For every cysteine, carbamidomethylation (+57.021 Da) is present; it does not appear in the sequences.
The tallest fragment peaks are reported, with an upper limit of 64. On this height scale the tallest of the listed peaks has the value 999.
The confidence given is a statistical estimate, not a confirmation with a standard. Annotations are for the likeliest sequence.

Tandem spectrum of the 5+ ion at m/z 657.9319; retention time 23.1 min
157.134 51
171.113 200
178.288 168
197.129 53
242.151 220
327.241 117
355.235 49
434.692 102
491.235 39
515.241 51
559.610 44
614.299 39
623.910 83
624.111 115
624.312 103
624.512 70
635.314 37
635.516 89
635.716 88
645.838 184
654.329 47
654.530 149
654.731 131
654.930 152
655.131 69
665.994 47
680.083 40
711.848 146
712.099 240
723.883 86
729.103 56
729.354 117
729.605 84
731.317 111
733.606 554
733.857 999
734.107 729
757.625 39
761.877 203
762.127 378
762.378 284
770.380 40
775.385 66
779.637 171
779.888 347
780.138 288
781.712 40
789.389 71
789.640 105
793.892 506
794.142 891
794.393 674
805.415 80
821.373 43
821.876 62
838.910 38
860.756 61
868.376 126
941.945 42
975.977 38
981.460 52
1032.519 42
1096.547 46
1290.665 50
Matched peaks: 171.11 is b2, 242.15 is b3, 327.24 is a4, 355.24 is b4, 434.69 is y7++, 491.24 is y8++, 515.24 is y4, 559.61 is b16+++, 623.91 is y28^5, 624.11 is y28^5 isotope, 624.31 is y28^5 2nd isotope, 624.51 is y28^5 3rd isotope, 635.31 is y29^5, 635.52 is y29^5 isotope, 635.72 is y29^5 2nd isotope, 645.84 is y11++, 654.33 is parent-H2O^5, 654.53 is parent-NH3^5, 654.73 is parent-NH3^5 isotope, 654.93 is parent-NH3^5 2nd isotope, 655.13 is parent-NH3^5 3rd isotope, 665.99 is b19+++, 723.88 is y13++, 731.32 is y6, 770.38 is b15++, 781.71 is y20+++, 805.42 is y14++, 838.91 is b16++, 868.38 is y7, 981.46 is y8, 1096.55 is b21++, 1290.67 is y11
Ranked matches:
- LGAISGAHHVHQMAEHYGVPVILHTDHCAK 0.90
Mods: only the fixed ones | Monoisotopic mass: 3284.6084 Da | Precursor error: +4.5 ppm | Explained intensity: 27% | Backbone bonds with an ion: 14 of 29 | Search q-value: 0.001 | Taxon: Escherichia coli | Observed mass: 3284.623 Da | Termini: one end was not made by the enzyme

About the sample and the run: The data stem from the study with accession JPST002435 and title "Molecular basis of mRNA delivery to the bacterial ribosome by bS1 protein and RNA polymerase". Species of origin: Escherichia coli. Sample conditions: fraction: peptide SEC fraction 5. The digesting enzyme was trypsin. The peptide ions were fragmented by HCD; the mass spectrometer was Orbitrap Fusion Lumos.